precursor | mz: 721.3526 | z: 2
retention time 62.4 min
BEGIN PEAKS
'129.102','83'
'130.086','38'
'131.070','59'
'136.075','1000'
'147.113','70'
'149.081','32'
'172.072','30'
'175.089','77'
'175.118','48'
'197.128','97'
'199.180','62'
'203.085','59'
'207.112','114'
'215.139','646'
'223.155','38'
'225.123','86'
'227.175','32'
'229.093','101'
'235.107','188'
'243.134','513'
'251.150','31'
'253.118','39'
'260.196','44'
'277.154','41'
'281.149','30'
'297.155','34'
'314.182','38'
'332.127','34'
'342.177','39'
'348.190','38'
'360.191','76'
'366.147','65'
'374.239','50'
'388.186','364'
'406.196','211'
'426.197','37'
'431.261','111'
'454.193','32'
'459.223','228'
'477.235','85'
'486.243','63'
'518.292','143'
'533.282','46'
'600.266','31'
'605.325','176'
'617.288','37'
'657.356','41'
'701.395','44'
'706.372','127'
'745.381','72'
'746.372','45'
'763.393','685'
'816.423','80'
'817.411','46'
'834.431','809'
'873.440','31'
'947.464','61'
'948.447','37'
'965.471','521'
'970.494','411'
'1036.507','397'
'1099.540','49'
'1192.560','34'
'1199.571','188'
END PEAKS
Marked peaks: 147.11: y1 +K | 260.20: y2 +L | 374.24: y3 +N | 431.26: y4 +G | 518.29: y5 +S | 605.33: y6 +S | 706.37: y7 +T | 763.39: y8 +G | 834.43: y9 +A | 965.47: y10 +M | 1036.51: y11 +A | 1199.57: y12 +Y | 243.13: b2 +EL | 406.20: b3 +Y | 477.24: b4 +A | 129.10: y1-H2O | 130.09: y1-NH3 | 745.38: y8-H2O | 746.37: y8-NH3 | 816.42: y9-H2O | 817.41: y9-NH3 | 947.46: y10-H2O | 948.45: y10-NH3 | 225.12: b2-H2O | 388.19: b3-H2O | 459.22: b4-H2O | 215.14: a2 | 172.07: internal GN | 175.09: internal AM-CO | 203.09: internal AM | 207.11: internal YA-CO | 235.11: internal YA | 277.15: internal LY | 348.19: internal LYA | 366.15: internal YAM | 136.08: imm(Y)
Candidates, best first: {"ELYAMAGTSSGNLK": "near certain"}
Chemical formula: C61H100N16O22S
Protein match: Uncharacterized protein (AXG93_399s1250, A0A176WL04)
Residues: 2197-2210
Taxon: Marchantia polymorpha
Neutral mass: 1440.691 Da
Residues whose order the peaks leave open: E1-L2

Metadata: Taxon: Marchantia polymorpha. Protease: trypsin. MS instrument: Orbitrap Exploris 480 | fragmentation: HCD.